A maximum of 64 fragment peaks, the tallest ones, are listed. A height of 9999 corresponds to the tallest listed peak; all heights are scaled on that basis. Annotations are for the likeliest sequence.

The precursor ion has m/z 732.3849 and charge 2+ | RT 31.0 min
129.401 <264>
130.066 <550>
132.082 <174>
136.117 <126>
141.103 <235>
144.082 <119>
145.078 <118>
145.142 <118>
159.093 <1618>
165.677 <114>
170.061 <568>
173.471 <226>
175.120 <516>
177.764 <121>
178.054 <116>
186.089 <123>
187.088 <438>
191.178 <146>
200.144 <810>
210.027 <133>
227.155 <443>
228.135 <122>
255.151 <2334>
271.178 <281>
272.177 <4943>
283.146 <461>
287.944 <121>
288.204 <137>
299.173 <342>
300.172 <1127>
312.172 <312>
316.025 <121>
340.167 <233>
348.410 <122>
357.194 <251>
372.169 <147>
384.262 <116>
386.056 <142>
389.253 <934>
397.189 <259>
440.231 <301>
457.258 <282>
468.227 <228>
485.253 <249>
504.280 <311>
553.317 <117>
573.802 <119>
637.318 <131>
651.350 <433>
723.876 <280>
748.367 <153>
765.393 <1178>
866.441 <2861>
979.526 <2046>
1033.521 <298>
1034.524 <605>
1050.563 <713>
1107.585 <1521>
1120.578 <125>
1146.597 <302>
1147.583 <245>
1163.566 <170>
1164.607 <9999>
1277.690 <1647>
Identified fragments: 175.120 is y(1) +R; 288.204 is y(2) +I; 389.253 is y(3) +T; 504.280 is y(4) +D; 651.350 is y(5) +F; 765.393 is y(6) +N; 866.441 is y(7) +T; 979.526 is y(8) +L; 1050.563 is y(9) +A; 1107.585 is y(10) +G; 1164.607 is y(11) +G; 1277.690 is y(12) +L; 300.172 is b(2) +WL; 357.194 is b(3) +G; 485.253 is b(5) +GA; 271.178 is y(2)-NH3; 748.367 is y(6)-NH3; 1146.597 is y(11)-H2O; 1147.583 is y(11)-NH3; 573.802 is y(11)-H2O(2+); 272.177 is a(2); 457.258 is a(5); 723.876 is parent-NH3(2+); 186.089 is int GGA; 228.135 is int LGG; 299.173 is int LGGA; 159.093 is imm. W
Peptide candidates:
  WLGGALTNFDTIR - near certain
Mods: none | Chemical formula: C67H102N18O19 | Error: -1.1 ppm | Bonds covered: 12 of 12 | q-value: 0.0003 | Measured neutral mass: 1462.755 Da | Order not fixed by the main ion series: none

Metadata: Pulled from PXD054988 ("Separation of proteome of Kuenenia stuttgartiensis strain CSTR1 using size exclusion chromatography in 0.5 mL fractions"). The sample was taken from Candidatus Kuenenia stuttgartensis. The sample: run type: fraction series; strain: CSTR1; material: cell extract; extract: size exclusion fraction F3 (0.5 mL); fraction: F3. Protease: trypsin. Note that the data were acquired on Orbitrap Fusion with HCD fragmentation.